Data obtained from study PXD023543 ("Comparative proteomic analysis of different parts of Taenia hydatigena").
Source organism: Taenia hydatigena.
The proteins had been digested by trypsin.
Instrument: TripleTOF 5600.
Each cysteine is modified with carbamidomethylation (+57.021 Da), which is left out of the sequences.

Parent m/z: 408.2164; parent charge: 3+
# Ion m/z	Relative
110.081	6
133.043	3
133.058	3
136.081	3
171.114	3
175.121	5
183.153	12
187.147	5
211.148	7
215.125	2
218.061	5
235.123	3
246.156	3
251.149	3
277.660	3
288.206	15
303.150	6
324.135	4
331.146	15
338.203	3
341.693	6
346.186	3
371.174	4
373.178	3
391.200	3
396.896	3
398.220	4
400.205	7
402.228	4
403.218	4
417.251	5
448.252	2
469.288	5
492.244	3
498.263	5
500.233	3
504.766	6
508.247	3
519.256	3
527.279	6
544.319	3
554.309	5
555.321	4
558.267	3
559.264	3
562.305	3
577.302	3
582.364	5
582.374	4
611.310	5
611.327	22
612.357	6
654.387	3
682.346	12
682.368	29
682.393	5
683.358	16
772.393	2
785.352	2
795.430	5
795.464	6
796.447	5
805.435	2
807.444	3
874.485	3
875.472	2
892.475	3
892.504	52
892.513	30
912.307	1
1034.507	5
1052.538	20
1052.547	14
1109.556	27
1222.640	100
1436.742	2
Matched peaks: Imm-C(cam) at 133.043, b2 at 171.114, y1 at 175.121, y4^2 at 277.660, y2 at 288.206, a3 at 303.150, internal-GHE at 324.135, b3 at 331.146, y6^2 at 341.693, y3 at 417.251, y4 at 554.309, y5 at 611.327, y6 at 682.368, y7 at 795.464, y8-H2O at 874.485, y8-NH3 at 875.472, y8 at 892.504, y9 at 1052.538, y10 at 1109.556, prec at 1222.640
First choice: LGCPIAGHELR (99%)
Modifications: only the fixed ones; Measured neutral mass: 1221.627 Da